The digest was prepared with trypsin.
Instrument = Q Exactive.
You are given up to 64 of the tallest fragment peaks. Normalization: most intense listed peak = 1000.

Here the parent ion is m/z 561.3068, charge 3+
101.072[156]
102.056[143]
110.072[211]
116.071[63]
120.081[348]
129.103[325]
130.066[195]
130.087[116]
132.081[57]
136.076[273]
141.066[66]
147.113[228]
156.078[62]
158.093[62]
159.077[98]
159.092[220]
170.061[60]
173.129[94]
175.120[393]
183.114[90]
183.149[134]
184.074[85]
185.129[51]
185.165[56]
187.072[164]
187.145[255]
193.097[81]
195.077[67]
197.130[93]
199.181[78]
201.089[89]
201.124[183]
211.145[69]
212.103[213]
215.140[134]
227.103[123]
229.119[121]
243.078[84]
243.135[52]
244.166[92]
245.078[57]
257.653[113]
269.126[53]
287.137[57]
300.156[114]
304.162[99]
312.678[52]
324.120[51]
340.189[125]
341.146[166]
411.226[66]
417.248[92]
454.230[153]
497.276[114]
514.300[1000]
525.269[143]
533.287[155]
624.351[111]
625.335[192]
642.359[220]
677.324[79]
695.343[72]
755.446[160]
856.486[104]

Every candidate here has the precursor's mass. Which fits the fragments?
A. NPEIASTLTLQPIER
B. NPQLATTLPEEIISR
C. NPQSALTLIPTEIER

Which one? A, NPEIASTLTLQPIER. Matched b and y ions: 12 for A, 3 for B and 4 for C.

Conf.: 99%
Peaks accounted for: y4 = 514.300, y1 = 175.120, int. TL-CO = 187.145, y5 = 642.359, b2 = 212.103, y5-NH3 = 625.335, b3 = 341.146, y6 = 755.446, immonium Q = 101.072, b4 = 454.230, immonium E = 102.056, b5 = 525.269, int. TL = 215.140, int. PI-CO = 183.149, int. PEI = 340.189, int. PE = 227.103, y4-NH3 = 497.276, y4++ = 257.653, y5-H2O = 624.351, y7 = 856.486, y2 = 304.162, int. AS = 159.077, int. TL-H2O = 197.130, y3 = 417.248, b7-H2O = 695.343, int. PI = 211.145, b2-NH3 = 195.077, int. AS-H2O = 141.066, int. PEIA = 411.226, y1-NH3 = 158.093, y2-NH3 = 287.137, int. EI = 243.135, y5-H2O++ = 312.678, int. IA = 185.129, b3-NH3 = 324.120